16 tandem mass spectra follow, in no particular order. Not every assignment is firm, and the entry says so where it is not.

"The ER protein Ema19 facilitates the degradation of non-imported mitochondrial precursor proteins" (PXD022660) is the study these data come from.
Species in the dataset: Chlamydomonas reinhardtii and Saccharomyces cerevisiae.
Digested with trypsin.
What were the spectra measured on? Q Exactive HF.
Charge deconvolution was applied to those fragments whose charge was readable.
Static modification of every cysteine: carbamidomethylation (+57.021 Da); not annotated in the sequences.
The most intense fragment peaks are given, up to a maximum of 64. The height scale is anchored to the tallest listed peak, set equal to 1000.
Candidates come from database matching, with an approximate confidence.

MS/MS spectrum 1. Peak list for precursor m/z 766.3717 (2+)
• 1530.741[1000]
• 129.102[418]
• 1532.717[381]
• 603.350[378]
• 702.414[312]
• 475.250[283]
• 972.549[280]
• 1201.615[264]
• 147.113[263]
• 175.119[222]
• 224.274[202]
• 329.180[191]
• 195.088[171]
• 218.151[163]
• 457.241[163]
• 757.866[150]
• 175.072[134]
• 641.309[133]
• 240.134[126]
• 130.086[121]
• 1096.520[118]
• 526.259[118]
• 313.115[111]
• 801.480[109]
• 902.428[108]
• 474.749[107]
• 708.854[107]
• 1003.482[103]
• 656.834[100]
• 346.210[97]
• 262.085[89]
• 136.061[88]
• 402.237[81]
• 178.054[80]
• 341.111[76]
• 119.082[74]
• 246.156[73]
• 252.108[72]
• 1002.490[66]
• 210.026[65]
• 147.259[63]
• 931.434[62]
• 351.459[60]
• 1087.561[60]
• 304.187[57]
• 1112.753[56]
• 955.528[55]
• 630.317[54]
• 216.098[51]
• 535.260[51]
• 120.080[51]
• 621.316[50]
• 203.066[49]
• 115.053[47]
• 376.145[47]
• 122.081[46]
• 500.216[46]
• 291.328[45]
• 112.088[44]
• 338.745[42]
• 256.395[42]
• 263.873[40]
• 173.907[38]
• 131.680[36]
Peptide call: DSQNDGNVVKEQAK
Chance of being right: 99%
Molecular formula: C61H102N20O26 | Precursor error: +0.9 ppm | Bonds covered: 12 of 13 | Source protein: RQC trigger complex subunit CUE3 (CUE3, P53137) | Position in protein: 558-571 | Observed mass: 1530.729 Da
What each peak is: y(1)-H2O (129.102), y(1)-NH3 (130.086), y(1) (147.113), a(2) (175.072), b(2) (203.066), int(SQ) (216.098), y(2) (218.151), b(3)-H2O (313.115), y(3)-NH3 (329.180), y(3) (346.210), y(4)-H2O (457.241), y(4) (475.250), y(5) (603.350), y(12)-NH3^2+ (656.834), y(6) (702.414), y(13)^2+ (708.854), precursor-NH3^2+ (757.866), y(7) (801.480), y(9)-NH3 (955.528), y(9) (972.549), y(10) (1087.561), y(11) (1201.615)

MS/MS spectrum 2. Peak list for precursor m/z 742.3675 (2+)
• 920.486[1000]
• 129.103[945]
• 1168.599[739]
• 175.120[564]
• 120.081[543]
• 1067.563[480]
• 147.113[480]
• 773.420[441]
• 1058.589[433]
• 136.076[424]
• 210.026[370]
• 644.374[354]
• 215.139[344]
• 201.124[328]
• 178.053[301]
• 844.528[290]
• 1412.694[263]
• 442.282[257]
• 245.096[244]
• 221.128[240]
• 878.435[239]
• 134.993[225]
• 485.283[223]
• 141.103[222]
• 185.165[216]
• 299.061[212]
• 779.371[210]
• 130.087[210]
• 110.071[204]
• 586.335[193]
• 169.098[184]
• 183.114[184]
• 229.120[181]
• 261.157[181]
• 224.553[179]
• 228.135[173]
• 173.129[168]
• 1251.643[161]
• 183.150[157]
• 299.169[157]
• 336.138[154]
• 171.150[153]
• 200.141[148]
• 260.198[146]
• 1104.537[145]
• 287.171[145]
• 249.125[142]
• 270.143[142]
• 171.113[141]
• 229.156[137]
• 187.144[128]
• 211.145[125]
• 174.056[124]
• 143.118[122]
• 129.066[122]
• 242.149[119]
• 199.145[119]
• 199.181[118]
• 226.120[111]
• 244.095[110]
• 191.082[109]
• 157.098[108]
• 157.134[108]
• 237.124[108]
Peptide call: APM(+15.99)TFFETTPIGR
Chance of being right: 99%
Molecular formula: C67H102N16O20S | Precursor error: +1.8 ppm | Bonds covered: 9 of 12 | Source protein: Metal resistance protein YCF1 (YCF1, P39109) | Position in protein: 1036-1048 | Observed mass: 1482.720 Da
What each peak is: imm F (120.081), a(2) (141.103), b(2) (169.098), y(1) (175.120), y(4) (442.282), y(6) (644.374), y(7) (773.420), y(8) (920.486), y(9) (1067.563), y(10) (1168.599), y(11)-CH4SO (1251.643), y(12) (1412.694)

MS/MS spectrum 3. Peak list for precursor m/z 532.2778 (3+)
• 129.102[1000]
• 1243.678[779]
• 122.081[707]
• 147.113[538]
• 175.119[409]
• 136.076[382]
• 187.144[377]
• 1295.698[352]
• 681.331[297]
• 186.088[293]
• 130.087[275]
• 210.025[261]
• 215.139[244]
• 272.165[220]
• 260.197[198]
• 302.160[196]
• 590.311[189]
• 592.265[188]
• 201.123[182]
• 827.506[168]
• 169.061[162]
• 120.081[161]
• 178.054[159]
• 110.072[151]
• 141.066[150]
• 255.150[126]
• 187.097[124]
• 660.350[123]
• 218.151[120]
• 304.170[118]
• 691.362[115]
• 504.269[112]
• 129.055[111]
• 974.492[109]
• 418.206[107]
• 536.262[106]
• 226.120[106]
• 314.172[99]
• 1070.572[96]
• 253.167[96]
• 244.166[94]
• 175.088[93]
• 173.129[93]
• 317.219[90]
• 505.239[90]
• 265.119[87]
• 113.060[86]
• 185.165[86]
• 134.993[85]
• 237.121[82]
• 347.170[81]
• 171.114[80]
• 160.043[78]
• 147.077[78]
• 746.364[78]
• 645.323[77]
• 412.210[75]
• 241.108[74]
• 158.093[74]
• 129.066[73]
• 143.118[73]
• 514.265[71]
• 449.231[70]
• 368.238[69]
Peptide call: ANNPQHSITKDEIK
Chance of being right: 90%
Molecular formula: C67H111N21O24 | Precursor error: +0.3 ppm | Bonds covered: 5 of 13 | Source protein: NADPH dehydrogenase 2 (OYE2, Q03558) | Position in protein: 155-168 | Observed mass: 1593.812 Da
What each peak is: imm H (110.072), y(1)-H2O (129.102), y(1)-NH3 (130.087), y(1) (147.113), a(2) (158.093), b(2)-NH3 (169.061), b(2) (186.088), y(2) (260.197), y(4) (504.269), y(11) (1295.698)

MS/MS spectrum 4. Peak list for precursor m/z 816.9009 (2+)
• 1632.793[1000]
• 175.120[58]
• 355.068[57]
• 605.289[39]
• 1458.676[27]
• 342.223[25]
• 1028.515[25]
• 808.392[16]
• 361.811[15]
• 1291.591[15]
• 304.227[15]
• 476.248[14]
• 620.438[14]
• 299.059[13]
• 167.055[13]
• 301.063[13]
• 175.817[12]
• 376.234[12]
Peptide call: GKRPSTTQGDEVSDR
Chance of being right: 90%
Molecular formula: C64H109N23O27 | Precursor error: +0.6 ppm | Bonds covered: 4 of 14 | Source protein: 25S rRNA (cytosine(2870)-C(5))-methyltransferase (NOP2, P40991) | Position in protein: 34-48 | Observed mass: 1631.787 Da
What each peak is: y(1) (175.120), b(3) (342.223), y(4) (476.248), y(5) (605.289), precursor-NH3^2+ (808.392), b(10) (1028.515), y(12) (1291.591), b(14) (1458.676), precursor (1632.793)

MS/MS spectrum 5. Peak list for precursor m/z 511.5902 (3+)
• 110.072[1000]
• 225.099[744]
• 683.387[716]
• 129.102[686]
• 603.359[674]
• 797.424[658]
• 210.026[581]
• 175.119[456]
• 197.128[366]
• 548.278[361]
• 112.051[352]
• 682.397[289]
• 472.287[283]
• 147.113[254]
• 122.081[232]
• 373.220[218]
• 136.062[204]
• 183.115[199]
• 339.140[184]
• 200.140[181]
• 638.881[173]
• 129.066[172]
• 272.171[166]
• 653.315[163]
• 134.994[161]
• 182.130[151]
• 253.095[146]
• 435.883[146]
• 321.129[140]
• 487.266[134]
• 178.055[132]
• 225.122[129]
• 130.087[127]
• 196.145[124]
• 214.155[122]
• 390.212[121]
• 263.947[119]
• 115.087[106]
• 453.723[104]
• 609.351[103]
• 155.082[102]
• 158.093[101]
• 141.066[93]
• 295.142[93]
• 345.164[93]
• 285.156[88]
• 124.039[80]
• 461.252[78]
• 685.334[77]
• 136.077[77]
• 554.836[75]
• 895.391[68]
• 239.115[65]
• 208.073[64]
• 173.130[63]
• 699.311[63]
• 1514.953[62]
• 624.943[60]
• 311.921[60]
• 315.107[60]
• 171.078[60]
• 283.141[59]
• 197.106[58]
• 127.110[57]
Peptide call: QVHDQQTSHVTPR
Chance of being right: 99%
Molecular formula: C63H101N23O22 | Precursor error: -0.2 ppm | Bonds covered: 7 of 12 | Source protein: Adaptin medium chain homolog APM2 (APM2, P38700) | Position in protein: 541-553 | Observed mass: 1531.749 Da
What each peak is: imm H (110.072), y(1)-NH3 (158.093), y(1) (175.119), a(2) (200.140), y(2) (272.171), y(3) (373.220), y(7)-H2O^2+ (390.212), y(11)^3+ (435.883), y(4) (472.287), y(5) (609.351), y(11)^2+ (653.315), y(7) (797.424)

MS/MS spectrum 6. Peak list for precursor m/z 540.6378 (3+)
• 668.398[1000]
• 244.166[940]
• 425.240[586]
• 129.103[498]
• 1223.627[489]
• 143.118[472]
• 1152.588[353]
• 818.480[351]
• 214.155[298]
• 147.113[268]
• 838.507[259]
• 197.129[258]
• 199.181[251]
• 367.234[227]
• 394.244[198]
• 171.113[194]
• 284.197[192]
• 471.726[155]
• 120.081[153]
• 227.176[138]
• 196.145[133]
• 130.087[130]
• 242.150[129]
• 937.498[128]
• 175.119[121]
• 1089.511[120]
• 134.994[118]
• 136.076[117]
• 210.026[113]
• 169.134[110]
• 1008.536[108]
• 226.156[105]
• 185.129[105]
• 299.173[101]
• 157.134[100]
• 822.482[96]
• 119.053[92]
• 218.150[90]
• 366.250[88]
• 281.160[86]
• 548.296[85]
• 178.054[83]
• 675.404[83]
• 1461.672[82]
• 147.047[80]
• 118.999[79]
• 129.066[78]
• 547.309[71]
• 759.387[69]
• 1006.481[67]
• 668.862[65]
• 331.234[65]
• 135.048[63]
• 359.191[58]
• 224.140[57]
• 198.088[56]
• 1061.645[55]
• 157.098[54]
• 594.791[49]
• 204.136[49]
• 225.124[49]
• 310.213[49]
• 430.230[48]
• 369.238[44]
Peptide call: GLILAGSADFKTDLAK
Chance of being right: 99%
Molecular formula: C73H122N18O23 | Precursor error: -0.9 ppm | Bonds covered: 11 of 15 | Source protein: Eukaryotic peptide chain release factor subunit 1 (SUP45, P12385) | Position in protein: 220-235 | Observed mass: 1618.892 Da
What each peak is: imm F (120.081), y(1)-H2O (129.103), y(1)-NH3 (130.087), a(2) (143.118), y(1) (147.113), b(2) (171.113), y(2) (218.150), int(LAG) (242.150), b(3) (284.197), y(3) (331.234), y(5) (547.309), y(13)^2+ (668.862), y(6) (675.404), y(8) (937.498), y(9) (1008.536), y(11) (1152.588), y(12) (1223.627)

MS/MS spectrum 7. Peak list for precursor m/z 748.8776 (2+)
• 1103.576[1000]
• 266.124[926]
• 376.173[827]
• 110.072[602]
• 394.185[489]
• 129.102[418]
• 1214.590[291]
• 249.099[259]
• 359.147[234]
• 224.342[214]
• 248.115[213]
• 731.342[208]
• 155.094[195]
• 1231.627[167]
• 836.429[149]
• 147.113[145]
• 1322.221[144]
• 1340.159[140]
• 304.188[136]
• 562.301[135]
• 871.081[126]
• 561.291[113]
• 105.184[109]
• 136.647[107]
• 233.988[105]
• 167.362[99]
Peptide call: HQQPVASSTVNSNK
Chance of being right: 90%
Molecular formula: C61H101N21O23 | Precursor error: +1.8 ppm | Bonds covered: 4 of 13 | Source protein: Serine/threonine-protein kinase STE20 (STE20, Q03497) | Position in protein: 181-194 | Observed mass: 1495.741 Da
What each peak is: imm H (110.072), y(1)-H2O (129.102), y(1) (147.113), b(2)-H2O (248.115), b(2)-NH3 (249.099), b(2) (266.124), b(3)-H2O (376.173), b(3) (394.185), y(5) (561.291), b(7)-NH3 (731.342), y(11) (1103.576), y(12)-NH3 (1214.590), y(12) (1231.627)

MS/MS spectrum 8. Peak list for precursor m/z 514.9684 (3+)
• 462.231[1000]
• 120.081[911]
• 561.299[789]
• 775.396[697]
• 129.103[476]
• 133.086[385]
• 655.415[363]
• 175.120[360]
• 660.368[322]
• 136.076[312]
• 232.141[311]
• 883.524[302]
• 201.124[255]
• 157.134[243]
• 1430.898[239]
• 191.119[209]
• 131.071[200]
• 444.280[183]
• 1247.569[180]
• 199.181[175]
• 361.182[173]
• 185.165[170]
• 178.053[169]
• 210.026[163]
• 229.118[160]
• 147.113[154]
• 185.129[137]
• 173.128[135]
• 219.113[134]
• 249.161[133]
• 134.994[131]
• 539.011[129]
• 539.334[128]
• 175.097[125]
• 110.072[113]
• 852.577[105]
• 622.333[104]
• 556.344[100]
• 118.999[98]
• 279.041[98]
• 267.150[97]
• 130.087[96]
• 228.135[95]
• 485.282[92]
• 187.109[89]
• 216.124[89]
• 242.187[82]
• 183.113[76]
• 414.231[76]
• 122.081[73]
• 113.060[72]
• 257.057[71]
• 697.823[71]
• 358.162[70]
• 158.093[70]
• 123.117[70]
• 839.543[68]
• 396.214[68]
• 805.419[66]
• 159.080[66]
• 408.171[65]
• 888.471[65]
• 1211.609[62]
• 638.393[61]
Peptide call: IKVTNVLDVVTEGR
Chance of being right: 98%
Molecular formula: C67H119N19O22 | Precursor error: +3.7 ppm | Bonds covered: 10 of 13 | Source protein: Protein LSM12 (LSM12, P38828) | Position in protein: 13-26 | Observed mass: 1541.883 Da
What each peak is: y(1)-NH3 (158.093), y(1) (175.120), y(2) (232.141), b(2) (242.187), y(3) (361.182), y(4) (462.231), b(5) (556.344), y(5) (561.299), b(6)-NH3 (638.393), b(6) (655.415), y(6) (660.368), y(7) (775.396), b(8) (883.524), y(8) (888.471)

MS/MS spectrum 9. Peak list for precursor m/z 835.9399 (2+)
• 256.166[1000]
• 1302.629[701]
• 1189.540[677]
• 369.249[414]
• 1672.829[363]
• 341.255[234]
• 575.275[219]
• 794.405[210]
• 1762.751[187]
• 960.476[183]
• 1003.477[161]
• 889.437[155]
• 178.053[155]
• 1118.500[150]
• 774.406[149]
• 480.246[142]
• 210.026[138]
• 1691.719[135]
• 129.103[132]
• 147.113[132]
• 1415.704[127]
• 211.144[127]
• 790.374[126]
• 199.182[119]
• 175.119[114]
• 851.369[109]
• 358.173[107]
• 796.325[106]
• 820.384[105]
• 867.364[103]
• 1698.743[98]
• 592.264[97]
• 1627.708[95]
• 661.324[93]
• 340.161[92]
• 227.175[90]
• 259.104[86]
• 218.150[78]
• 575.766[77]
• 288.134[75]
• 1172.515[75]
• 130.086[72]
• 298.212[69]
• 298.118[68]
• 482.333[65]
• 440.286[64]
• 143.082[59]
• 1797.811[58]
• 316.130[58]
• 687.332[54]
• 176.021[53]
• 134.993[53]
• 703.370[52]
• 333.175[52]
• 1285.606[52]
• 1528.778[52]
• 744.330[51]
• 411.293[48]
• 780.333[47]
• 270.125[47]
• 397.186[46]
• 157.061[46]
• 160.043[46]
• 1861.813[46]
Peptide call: AALILADNDAKNANEK
Chance of being right: 99%
Molecular formula: C70H119N21O26 | Precursor error: +1.0 ppm | Bonds covered: 11 of 15 | Source protein: CDP-diacylglycerol--inositol 3-phosphatidyltransferase (PIS1, P06197) | Position in protein: 201-216 | Observed mass: 1669.865 Da
What each peak is: y(1)-H2O (129.103), y(1)-NH3 (130.086), b(2) (143.082), y(1) (147.113), int(LI-CO) (199.182), int(LI) (227.175), b(3) (256.166), int(ALI) (298.212), a(4) (341.255), b(4) (369.249), int(ALIL) (411.293), b(5) (482.333), y(5) (575.275), y(6) (703.370), y(7) (774.406), y(8) (889.437), y(9) (1003.477), y(10) (1118.500), y(11)-NH3 (1172.515), y(11) (1189.540), y(12)-NH3 (1285.606), y(12) (1302.629), y(13) (1415.704), y(14) (1528.778)

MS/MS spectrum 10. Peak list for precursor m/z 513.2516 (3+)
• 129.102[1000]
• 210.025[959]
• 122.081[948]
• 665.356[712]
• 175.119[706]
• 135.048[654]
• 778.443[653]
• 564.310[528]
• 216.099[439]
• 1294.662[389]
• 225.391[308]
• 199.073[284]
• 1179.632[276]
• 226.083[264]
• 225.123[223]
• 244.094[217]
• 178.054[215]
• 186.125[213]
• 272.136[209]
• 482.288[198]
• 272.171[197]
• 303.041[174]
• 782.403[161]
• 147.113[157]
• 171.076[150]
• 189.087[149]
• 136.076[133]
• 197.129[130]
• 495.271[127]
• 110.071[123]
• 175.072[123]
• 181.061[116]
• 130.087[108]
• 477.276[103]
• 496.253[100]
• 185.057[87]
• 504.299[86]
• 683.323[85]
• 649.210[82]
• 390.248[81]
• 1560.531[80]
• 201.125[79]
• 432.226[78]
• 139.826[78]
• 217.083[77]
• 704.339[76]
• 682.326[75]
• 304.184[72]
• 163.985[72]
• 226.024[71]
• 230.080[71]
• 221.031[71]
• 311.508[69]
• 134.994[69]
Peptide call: NEDSEGKLTSSSKR
Chance of being right: 99%
Molecular formula: C60H104N20O27 | Precursor error: -3.3 ppm | Bonds covered: 9 of 13 | Source protein: BEM1-interacting protein 2 (BOI2, P39969) | Position in protein: 531-544 | Observed mass: 1536.733 Da
What each peak is: y(1) (175.119), a(2) (216.099), b(2)-H2O (226.083), b(2) (244.094), y(3) (390.248), y(12)^3+ (432.226), y(4) (477.276), y(9)^2+ (482.288), y(5) (564.310), y(6) (665.356), b(13)^2+ (682.326), y(7) (778.443), y(11) (1179.632), y(12) (1294.662)

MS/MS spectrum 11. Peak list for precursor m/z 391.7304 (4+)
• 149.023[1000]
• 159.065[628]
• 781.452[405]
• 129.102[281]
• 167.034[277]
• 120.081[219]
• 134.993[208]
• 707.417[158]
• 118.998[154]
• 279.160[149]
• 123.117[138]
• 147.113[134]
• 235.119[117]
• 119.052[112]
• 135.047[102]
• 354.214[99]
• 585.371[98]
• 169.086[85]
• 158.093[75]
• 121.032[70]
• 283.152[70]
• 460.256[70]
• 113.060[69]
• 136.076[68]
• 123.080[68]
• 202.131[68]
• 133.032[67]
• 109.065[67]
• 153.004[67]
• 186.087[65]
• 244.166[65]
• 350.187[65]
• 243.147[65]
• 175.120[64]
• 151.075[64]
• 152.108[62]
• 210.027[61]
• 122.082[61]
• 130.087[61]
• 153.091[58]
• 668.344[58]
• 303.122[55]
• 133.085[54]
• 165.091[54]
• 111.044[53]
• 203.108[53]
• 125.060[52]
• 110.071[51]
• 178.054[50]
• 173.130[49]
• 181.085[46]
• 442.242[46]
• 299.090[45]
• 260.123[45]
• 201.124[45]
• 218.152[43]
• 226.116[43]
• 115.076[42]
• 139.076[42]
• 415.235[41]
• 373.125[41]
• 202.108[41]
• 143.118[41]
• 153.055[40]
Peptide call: KFPSLNAVPHLVNK
Chance of being right: 60%
Observed mass: 1562.892 Da
What each peak is: imm H (110.071), imm F (120.081), y(1)-H2O (129.102), y(1)-NH3 (130.087), y(1) (147.113), y(2)-H2O (243.147), y(6)^2+ (354.214), b(4)-H2O (442.242), b(4) (460.256), y(6) (707.417)

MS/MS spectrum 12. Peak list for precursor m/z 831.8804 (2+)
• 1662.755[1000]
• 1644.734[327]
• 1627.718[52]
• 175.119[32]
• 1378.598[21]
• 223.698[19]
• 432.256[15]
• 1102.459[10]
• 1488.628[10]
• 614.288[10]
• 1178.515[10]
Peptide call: QRAEETEEEEKER
Chance of being right: 90%
Molecular formula: C65H107N21O30 | Precursor error: -1.8 ppm | Bonds covered: 6 of 12 | Source protein: GTP cyclohydrolase 1 (FOL2, P51601) | Position in protein: 45-57 | Observed mass: 1661.746 Da
What each peak is: y(1) (175.119), y(3) (432.256), b(5) (614.288), b(9) (1102.459), y(9) (1178.515), y(11) (1378.598), b(12) (1488.628), precursor (1662.755)

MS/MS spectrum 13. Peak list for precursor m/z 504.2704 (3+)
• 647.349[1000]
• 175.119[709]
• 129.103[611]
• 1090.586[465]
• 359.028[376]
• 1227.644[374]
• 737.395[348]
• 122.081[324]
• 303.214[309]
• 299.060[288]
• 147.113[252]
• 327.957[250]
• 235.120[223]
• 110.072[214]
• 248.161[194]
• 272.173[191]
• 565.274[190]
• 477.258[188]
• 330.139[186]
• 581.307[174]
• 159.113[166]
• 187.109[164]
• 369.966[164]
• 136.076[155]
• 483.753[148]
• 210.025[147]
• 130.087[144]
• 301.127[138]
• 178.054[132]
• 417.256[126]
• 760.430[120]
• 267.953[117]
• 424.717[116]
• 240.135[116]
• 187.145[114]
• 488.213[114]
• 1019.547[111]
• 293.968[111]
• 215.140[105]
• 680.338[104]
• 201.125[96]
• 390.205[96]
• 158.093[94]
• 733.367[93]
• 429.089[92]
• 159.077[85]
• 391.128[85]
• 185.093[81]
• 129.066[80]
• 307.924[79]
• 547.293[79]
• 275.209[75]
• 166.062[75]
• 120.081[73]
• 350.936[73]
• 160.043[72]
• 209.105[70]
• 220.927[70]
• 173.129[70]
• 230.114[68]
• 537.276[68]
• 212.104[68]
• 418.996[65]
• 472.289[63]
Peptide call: VSPHASTAITENKR
Chance of being right: 99%
Molecular formula: C63H107N21O22 | Precursor error: -0.4 ppm | Bonds covered: 10 of 13 | Source protein: Serine/threonine-protein kinase AKL1 (AKL1, P38080) | Position in protein: 996-1009 | Observed mass: 1509.789 Da
What each peak is: imm H (110.072), y(1)-NH3 (158.093), a(2) (159.113), y(1) (175.119), b(2) (187.109), y(2) (303.214), y(3) (417.256), y(10)-NH3^2+ (537.276), int(PHASTA) (565.274), y(5) (647.349), b(7) (680.338), b(8)-H2O (733.367), y(6) (760.430), y(9) (1019.547), y(10) (1090.586), y(11) (1227.644)

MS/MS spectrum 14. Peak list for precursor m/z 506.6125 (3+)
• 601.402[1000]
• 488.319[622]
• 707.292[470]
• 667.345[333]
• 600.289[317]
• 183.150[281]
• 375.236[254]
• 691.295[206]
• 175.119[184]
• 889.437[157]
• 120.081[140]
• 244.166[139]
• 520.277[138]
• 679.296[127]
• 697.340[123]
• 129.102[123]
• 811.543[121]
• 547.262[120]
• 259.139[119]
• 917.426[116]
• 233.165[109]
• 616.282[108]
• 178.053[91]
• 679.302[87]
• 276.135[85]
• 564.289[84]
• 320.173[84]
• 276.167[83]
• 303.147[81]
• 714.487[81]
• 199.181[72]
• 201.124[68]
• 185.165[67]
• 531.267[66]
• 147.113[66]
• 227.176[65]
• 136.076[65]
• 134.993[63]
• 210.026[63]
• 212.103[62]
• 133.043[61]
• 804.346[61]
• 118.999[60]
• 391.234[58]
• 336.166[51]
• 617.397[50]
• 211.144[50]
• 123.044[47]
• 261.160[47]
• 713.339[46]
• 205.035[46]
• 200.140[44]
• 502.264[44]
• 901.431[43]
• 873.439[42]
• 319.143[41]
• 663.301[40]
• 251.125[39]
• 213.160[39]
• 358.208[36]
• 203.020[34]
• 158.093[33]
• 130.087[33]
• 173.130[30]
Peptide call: AGGSSSAVVSNLVLTR
Chance of being right: 75%
Observed mass: 1516.816 Da
What each peak is: a(3) (158.093), y(1) (175.119), y(2)-NH3 (259.139), y(2) (276.167), y(4) (488.319), y(5) (601.402), a(11) (889.437), b(11) (917.426)

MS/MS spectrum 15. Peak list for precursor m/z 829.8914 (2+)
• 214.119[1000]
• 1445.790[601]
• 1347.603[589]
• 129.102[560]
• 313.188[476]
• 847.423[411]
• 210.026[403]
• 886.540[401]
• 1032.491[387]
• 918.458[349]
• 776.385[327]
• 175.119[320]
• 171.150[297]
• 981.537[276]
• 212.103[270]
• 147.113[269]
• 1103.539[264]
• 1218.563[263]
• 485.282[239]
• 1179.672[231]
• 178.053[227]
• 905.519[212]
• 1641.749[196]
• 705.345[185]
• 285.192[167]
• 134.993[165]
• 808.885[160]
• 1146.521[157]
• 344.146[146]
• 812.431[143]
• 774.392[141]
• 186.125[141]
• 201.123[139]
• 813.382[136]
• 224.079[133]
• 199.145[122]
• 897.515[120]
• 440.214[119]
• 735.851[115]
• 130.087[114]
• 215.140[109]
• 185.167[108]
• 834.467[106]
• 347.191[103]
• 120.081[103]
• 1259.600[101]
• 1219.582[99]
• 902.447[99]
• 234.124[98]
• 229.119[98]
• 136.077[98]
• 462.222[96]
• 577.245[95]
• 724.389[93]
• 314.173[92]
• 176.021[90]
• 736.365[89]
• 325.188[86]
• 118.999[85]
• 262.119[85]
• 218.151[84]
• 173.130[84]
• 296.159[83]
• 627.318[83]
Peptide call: STPNLDEQFVESHR
Chance of being right: 90%
Molecular formula: C70H107N21O26 | Precursor error: -0.8 ppm | Bonds covered: 8 of 13 | Source protein: Post-transcriptional regulator MKT1 (MKT1, P40850) | Position in protein: 778-791 | Observed mass: 1657.768 Da
What each peak is: imm F (120.081), y(1) (175.119), y(5) (627.318), y(12)^2+ (735.851), y(6) (774.392), y(7) (902.447), y(9) (1146.521), y(10) (1259.600), b(12) (1347.603)

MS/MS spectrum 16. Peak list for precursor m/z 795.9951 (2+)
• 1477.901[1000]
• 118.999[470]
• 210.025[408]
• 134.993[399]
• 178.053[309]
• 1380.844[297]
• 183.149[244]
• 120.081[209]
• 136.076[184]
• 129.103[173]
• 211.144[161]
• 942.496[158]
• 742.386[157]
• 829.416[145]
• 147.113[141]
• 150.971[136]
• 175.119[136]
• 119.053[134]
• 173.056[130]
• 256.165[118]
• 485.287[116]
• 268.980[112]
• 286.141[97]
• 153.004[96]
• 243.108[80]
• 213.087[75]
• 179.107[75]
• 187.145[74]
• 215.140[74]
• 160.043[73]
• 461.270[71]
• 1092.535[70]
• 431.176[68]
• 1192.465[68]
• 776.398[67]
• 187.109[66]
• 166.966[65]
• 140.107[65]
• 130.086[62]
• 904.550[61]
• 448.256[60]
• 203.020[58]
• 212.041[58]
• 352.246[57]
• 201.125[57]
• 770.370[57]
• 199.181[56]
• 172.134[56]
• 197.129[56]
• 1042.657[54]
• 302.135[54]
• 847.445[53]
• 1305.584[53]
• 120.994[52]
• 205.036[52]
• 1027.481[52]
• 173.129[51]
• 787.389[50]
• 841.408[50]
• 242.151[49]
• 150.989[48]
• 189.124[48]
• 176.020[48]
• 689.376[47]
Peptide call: IPPLQLIEIISNLK
Chance of being right: 90%
Molecular formula: C75H131N17O20 | Precursor error: +0.0 ppm | Bonds covered: 6 of 13 | Source protein: Protein PTI1 (PTI1, P39927) | Position in protein: 196-209 | Observed mass: 1589.976 Da
What each peak is: y(1)-H2O (129.103), y(1)-NH3 (130.086), y(1) (147.113), a(2) (183.149), b(2) (211.144), y(4) (461.270), b(8) (904.550), y(9) (1042.657), y(12) (1380.844), y(13) (1477.901)